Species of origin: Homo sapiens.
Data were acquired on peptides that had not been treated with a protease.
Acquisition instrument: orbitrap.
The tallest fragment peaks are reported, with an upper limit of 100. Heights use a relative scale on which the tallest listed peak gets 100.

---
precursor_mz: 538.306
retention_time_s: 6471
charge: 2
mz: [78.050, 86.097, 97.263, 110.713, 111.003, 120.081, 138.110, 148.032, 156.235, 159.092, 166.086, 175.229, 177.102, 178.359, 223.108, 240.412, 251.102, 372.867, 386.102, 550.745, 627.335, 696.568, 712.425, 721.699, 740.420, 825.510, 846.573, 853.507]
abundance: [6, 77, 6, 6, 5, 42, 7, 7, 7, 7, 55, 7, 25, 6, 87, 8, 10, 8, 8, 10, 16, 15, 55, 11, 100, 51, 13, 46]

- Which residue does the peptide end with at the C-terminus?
  Phenylalanine, symbol F.

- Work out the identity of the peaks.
  86.10 imm(L/I); 120.08 imm(F); 159.09 imm(W); 166.09 y1; 223.11 y2; 627.34 b5; 712.43 a6; 740.42 b6; 825.51 a7; 853.51 b7

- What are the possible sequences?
  WRNGLILGF
Confidence in the match: 99%